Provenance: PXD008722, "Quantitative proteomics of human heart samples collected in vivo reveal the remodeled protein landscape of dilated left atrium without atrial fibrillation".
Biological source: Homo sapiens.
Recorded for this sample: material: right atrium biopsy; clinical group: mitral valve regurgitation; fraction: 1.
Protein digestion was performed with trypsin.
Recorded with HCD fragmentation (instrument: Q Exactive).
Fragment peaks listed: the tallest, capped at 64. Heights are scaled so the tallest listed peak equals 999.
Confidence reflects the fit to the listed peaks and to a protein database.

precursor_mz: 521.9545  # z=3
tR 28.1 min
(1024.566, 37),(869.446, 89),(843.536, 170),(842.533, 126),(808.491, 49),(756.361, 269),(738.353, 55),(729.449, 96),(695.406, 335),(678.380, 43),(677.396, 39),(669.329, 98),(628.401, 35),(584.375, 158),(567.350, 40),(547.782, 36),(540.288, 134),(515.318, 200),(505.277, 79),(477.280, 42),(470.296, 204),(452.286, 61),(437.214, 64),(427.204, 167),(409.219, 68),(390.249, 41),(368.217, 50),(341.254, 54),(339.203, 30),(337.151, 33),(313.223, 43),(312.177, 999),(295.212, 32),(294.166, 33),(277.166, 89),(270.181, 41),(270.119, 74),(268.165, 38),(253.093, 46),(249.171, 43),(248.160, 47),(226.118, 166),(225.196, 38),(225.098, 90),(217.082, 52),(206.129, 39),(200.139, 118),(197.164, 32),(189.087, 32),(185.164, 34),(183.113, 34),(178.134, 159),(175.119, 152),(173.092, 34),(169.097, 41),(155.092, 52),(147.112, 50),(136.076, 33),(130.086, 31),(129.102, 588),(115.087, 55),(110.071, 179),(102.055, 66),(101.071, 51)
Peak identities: y_1 +R 175.119 | y_2 +H 312.177 | y_3 +N(deam) 427.204 | y_4 +L 540.288 | y_5 +E 669.329 | y_6 +S 756.361 | y_7 +I 869.446 | y_9 2+ +PQ 547.782 | b_3 +KLV 341.254 | b_4 +E 470.296 | b_5 +P 567.350 | b_6 +Q 695.406 | b_7 +I 808.491 | b_9 +SE 1024.566 | y_2-H2O 294.166 | y_6-H2O 738.353 | b_4-H2O 452.286 | b_6-H2O 677.396 | b_6-NH3 678.380 | b_6-H2O 2+ 339.203 | int SE-CO 189.087 | int SE 217.082 | int N(deam)H-CO 225.098 | int PQ 226.118 | int N(deam)H 253.093 | immonium Q 101.071 | immonium E 102.055 | immonium H 110.071
Leading candidate: KLVEPQISELN(deam)HR (confidence 99%)
Chemical formula: C68H114N20O22
Calculated monoisotopic mass: 1562.8417 Da
Error: +0.0 ppm
Bonds covered: 10 of 12
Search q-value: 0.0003
Protein: Dystrophin (DMD, P11532)
Location: 1751-1763
Protein's organism: Homo sapiens
Precursor neutral mass: 1562.842 Da
Stretches of unproven order: K1-V3